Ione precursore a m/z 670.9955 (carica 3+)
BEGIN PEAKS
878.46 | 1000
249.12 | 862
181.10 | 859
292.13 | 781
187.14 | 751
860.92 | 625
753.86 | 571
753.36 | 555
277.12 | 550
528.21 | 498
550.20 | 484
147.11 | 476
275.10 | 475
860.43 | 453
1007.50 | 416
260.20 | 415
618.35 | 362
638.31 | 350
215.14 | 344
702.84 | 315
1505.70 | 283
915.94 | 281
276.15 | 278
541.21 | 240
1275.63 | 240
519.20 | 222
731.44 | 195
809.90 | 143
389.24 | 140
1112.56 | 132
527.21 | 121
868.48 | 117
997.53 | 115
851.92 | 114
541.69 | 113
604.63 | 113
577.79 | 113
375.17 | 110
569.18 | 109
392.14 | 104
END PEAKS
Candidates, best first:
* YQTITEYDEHLTQLEK | 0.50
* YQTLTEYDEHLTQLEK | 0.50
Annotated peaks under the best match: 147.11 -> y1, 187.14 -> internal-TI-CO, 215.14 -> internal-TI, 275.10 -> b2-NH3, 276.15 -> y2, 292.13 -> b2, 375.17 -> b3-H2O, 389.24 -> y3, 618.35 -> y5, 638.31 -> y10²⁺, 702.84 -> y11²⁺, 753.36 -> y12²⁺, 753.86 -> y12²⁺ iso1, 809.90 -> y13²⁺, 851.92 -> y14-NH3²⁺, 860.43 -> y14²⁺, 868.48 -> y7, 915.94 -> y15-NH3²⁺, 997.53 -> y8, 1112.56 -> y9, 1275.63 -> y10, 1505.70 -> y12

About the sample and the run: Sample origin: Homo sapiens. Sample conditions: material: peripheral blood mononuclear cell nuclear extract; treatment: none (nuclear proteome); extract: nuclear extract, FASP digest; method: label-free, SAX fractionation; fraction: SAX pH 4. Which fragmentation method? HCD.